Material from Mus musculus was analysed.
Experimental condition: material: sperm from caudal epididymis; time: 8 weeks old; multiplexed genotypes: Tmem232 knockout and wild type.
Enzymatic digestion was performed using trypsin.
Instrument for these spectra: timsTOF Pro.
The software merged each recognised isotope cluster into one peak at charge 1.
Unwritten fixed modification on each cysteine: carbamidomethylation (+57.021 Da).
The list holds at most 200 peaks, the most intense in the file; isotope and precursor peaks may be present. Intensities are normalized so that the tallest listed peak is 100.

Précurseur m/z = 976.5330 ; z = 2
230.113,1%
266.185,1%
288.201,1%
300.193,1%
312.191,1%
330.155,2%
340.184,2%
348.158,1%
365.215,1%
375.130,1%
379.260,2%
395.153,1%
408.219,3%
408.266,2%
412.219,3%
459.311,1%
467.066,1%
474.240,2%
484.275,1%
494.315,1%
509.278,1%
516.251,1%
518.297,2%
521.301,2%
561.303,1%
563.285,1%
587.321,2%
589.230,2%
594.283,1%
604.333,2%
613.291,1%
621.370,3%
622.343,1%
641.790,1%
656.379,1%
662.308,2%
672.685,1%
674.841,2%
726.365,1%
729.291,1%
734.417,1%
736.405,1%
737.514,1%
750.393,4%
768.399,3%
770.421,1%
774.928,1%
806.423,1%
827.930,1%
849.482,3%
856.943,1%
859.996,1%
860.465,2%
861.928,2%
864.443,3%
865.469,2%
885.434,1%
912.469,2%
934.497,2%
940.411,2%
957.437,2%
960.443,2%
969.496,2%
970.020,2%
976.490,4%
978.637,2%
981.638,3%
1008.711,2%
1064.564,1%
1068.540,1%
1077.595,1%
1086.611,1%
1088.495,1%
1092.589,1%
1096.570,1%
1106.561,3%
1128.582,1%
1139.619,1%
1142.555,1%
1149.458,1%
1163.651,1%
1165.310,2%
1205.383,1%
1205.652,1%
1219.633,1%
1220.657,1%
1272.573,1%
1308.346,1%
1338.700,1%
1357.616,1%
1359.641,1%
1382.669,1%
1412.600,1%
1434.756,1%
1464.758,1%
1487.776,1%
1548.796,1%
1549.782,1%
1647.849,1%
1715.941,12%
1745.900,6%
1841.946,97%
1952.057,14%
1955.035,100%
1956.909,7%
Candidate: VHPALTEQLVNEYGILR, probability 90%
Modified residues: none
Calculated mass: 1951.0527 Da
Error: -0.6 ppm
Cleavages seen: 5 of 16
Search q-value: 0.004
Source protein: Speriolin (Spatc1, Q148B6)
Protein positions: 409-425
Precursor neutral mass: 1951.051 Da
Annotation: 1952.057 (p), 1715.941 (y15), 864.443 (y7), 849.482 (y15-18^2+), 621.370 (y5), 288.201 (y2), 1434.756 (y12), 1647.849 (b15-17)